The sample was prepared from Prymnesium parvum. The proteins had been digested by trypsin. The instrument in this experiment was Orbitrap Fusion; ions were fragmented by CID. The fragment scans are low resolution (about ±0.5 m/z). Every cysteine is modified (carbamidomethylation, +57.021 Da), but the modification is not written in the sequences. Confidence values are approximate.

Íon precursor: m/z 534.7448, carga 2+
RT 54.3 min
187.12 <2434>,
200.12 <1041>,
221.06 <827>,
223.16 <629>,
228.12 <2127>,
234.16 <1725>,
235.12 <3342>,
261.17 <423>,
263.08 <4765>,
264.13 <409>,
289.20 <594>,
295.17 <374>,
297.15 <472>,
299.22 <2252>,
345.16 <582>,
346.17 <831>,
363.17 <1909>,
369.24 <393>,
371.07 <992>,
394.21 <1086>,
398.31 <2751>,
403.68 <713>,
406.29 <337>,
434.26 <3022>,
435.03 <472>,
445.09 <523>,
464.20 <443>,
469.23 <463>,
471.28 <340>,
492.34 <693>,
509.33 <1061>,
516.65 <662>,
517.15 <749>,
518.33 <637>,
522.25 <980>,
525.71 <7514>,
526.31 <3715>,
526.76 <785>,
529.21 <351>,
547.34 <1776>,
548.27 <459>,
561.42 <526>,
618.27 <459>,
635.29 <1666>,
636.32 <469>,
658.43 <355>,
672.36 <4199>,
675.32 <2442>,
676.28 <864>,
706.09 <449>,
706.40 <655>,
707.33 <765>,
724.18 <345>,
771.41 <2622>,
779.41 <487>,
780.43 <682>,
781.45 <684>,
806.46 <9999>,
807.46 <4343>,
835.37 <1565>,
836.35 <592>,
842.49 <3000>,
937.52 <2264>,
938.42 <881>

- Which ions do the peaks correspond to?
  234.16: y2 +SK
363.17: y3 +E
434.26: y4 +A
547.34: y5 +I
675.32: y6 +Q
806.46: y7 +M
937.52: y8 +M
469.23: y8²⁺
263.08: b2 +MM
394.21: b3 +M
522.25: b4 +Q
635.29: b5 +I
706.40: b6 +A
835.37: b7 +E
345.16: y3-H2O
346.17: y3-NH3
658.43: y6-NH3
618.27: b5-NH3
235.12: a2
525.71: precursor-H2O²⁺
548.27: y5 isotope
636.32: b5 isotope
676.28: y6 isotope
807.46: y7 isotope
836.35: b7 isotope
938.42: y8 isotope

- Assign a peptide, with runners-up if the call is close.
  MMMQIAESK
Estimated probability: 99%
Lower-ranked matches: -